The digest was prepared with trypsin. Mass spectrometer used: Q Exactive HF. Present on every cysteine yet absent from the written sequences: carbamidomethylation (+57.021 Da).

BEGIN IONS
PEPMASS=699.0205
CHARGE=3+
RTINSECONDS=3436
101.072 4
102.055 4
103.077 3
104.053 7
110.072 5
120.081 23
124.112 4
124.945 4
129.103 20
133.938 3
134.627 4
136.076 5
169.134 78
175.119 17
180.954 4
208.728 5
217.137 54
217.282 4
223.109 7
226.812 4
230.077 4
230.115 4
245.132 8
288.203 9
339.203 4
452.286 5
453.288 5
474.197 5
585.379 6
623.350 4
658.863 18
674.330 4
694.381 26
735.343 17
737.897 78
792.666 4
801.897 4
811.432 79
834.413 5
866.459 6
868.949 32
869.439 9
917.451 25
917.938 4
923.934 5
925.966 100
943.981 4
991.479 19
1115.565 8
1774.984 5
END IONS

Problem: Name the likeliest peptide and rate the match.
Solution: LMNDFSAALNNFQAVQRR - 0.99

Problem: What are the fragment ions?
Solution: 175.119 [y1] | 623.350 [y10²⁺] | 658.863 [y11²⁺] | 694.381 [y12²⁺] | 737.897 [y13²⁺] | 811.432 [y14²⁺] | 868.949 [y15²⁺] | 925.966 [y16²⁺] | 991.479 [y17²⁺] | 245.132 [b2] | 474.197 [b4] | 1115.565 [y9-NH3] | 917.451 [y16-NH3²⁺] | 217.137 [a2] | 230.077 [ND internal] | 230.115 [SAA internal] | 101.072 [imm Q] | 104.053 [imm M] | 120.081 [imm F]

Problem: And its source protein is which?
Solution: Syntaxin-12 (STX12, Q86Y82), residues 106 to 123.

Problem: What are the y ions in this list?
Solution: y1, y10, y11, y12, y13, y14, y15, y16 and y17.

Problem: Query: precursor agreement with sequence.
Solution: The calculated value is m/z 699.0216, and the resulting error is -1.5 ppm.